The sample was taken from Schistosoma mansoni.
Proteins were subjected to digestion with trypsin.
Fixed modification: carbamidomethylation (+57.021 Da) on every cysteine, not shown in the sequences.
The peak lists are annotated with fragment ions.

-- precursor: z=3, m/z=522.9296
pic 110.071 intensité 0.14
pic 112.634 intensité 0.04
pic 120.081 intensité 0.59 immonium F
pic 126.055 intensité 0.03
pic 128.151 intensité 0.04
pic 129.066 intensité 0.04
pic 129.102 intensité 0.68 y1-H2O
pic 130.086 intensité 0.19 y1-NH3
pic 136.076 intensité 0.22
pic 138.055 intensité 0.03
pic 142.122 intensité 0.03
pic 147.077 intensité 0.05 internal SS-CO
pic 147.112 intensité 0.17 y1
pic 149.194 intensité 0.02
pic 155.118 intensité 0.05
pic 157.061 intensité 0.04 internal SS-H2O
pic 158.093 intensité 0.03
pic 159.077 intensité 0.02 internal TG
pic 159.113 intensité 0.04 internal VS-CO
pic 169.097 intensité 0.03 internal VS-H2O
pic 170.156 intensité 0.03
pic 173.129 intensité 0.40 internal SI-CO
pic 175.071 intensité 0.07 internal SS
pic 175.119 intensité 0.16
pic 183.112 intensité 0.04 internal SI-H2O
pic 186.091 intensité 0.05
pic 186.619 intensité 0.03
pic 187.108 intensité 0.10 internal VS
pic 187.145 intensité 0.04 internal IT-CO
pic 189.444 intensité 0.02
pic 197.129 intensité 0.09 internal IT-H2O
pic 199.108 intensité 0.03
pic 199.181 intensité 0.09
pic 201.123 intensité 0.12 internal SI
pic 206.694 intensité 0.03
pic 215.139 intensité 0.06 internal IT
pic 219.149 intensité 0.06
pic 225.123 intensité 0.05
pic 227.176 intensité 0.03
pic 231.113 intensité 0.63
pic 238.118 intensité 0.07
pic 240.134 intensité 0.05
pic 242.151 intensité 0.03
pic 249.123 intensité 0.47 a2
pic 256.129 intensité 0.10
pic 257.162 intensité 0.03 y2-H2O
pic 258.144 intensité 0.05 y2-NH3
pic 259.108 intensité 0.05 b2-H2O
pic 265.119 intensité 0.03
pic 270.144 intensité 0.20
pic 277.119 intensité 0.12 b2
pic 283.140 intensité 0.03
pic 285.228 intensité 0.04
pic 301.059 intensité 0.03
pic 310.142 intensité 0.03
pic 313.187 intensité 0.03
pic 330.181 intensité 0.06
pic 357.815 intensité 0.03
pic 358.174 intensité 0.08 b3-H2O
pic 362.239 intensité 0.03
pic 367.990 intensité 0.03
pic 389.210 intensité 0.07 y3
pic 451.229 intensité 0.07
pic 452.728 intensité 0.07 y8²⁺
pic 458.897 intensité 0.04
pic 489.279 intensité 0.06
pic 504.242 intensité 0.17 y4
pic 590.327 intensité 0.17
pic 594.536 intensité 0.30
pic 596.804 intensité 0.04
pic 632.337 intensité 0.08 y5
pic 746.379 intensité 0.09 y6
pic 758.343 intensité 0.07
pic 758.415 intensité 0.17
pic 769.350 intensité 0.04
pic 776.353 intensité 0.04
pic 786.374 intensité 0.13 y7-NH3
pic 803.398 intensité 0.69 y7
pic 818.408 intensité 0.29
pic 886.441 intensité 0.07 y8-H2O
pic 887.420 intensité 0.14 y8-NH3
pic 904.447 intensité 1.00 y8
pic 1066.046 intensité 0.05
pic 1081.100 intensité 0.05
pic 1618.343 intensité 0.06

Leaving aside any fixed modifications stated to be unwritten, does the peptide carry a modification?
No reportable modification.

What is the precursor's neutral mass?
(m/z − 1.00728) × 3 = 1565.767 Da.

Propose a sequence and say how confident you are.
EFVSSITGNKDNQK
Confidence in the match: 99%
Competing matches: none

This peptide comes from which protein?
Putative heat shock protein (G4VJ99), residues 166 to 179 (not unique: other genes encoding it, 1).

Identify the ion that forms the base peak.
m/z 904.447 corresponds to y8, i.e. the last 8 residues (TGNKDNQK), charge 1+.

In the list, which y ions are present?
y1, y3, y4, y5, y6, y7 and y8.

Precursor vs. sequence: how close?
The expected m/z is 522.9301, making the error -1.0 ppm.